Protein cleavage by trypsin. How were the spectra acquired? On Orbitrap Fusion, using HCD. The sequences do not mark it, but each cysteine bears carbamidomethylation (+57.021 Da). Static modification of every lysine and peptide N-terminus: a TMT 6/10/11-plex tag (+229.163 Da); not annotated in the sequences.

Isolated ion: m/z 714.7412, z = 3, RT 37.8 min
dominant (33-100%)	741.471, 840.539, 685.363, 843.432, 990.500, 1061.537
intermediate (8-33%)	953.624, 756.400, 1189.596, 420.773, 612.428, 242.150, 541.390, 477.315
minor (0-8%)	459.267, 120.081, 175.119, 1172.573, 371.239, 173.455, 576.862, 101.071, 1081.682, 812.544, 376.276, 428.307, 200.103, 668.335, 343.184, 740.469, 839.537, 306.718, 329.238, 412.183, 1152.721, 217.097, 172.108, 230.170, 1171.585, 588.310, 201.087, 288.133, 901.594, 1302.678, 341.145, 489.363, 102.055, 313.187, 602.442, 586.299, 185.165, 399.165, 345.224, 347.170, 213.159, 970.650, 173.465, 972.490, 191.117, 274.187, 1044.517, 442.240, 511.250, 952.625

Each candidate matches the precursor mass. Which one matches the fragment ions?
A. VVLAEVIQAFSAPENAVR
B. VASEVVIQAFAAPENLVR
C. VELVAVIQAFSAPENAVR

VVLAEVIQAFSAPENAVR, candidate A. How many b and y ions does each candidate match? 22 for A, 3 for B and 19 for C.

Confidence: 0.99
Fragment assignments: {"101.071": "Q immonium", "102.055": "E immonium", "120.081": "F immonium", "172.108": "internal-QA-CO", "175.119": "y1", "185.165": "internal-VL-CO", "200.103": "internal-QA", "201.087": "internal-AE", "213.159": "internal-VL", "230.170": "cleaved tag", "242.150": "internal-IQ", "274.187": "y2", "313.187": "internal-IQA", "329.238": "b1", "341.145": "internal-PEN", "343.184": "y6++", "345.224": "y3", "347.170": "internal-QAF", "412.183": "internal-APEN", "428.307": "b2", "442.240": "y4-NH3", "459.267": "y4", "511.250": "internal-PENAV", "541.390": "b3", "586.299": "y11-H2O++", "588.310": "y5", "612.428": "b4", "668.335": "y6-NH3", "685.363": "y6", "741.471": "b5", "756.400": "y7", "812.544": "a6", "840.539": "b6", "843.432": "y8", "953.624": "b7", "972.490": "y9-H2O", "990.500": "y9", "1044.517": "y10-NH3", "1061.537": "y10", "1081.682": "b8", "1152.721": "b9", "1171.585": "y11-H2O", "1172.573": "y11-NH3", "1189.596": "y11", "1302.678": "y12"}